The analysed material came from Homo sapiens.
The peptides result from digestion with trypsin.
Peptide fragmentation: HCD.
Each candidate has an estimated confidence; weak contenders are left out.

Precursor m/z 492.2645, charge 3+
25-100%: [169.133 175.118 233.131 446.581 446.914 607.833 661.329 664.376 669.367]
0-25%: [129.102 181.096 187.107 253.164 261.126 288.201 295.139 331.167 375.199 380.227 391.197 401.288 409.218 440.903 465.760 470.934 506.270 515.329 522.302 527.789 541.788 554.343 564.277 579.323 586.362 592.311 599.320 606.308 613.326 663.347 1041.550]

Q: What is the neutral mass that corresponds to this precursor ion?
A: The calculation (m/z − 1.00728) × 3 returns 1473.772 Da.

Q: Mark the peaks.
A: y1 +R = 175.118; y4 +PYE = 564.277; y5 +P = 661.329; y5²⁺ = 331.167; y6²⁺ +R = 409.218; y7²⁺ +L = 465.760; y8²⁺ +L = 522.302; y9²⁺ +N = 579.323; y10²⁺ +G = 607.833; y11²⁺ +L = 664.376; b2 +M[Oxidation]L = 261.126; y10-NH3²⁺ = 599.320; a2 = 233.131; precursor-CH4SO³⁺ = 470.934

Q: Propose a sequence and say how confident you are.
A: M[Oxidation]LGNLLRPPYER, very high